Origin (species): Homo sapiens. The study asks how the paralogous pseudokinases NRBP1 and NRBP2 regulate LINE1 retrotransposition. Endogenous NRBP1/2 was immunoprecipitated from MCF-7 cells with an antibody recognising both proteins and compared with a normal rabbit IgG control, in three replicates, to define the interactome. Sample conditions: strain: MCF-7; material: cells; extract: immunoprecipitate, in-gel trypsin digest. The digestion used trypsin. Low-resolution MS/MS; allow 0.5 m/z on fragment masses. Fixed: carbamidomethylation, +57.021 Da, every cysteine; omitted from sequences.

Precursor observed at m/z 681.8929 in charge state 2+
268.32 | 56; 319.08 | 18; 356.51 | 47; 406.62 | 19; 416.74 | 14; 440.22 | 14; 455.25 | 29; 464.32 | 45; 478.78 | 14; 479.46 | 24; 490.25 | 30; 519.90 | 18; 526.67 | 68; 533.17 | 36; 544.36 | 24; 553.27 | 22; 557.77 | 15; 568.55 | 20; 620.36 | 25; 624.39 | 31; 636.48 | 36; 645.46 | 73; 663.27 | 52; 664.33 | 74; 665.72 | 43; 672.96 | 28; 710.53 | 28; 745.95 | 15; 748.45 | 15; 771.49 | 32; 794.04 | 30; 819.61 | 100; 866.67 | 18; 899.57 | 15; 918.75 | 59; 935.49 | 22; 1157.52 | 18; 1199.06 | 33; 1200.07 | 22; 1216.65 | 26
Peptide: (+26)-FGTIVNIQVAFK
Conf.: 30%
Not ruled out: other, probability 70%
Observed mass: 1361.771 Da
Explained peaks: 464.32 = y4; 544.36 = b5; 672.96 = precursor-H2O++; 771.49 = b7; 819.61 = y7; 899.57 = b8; 918.75 = y8; 1216.65 = b11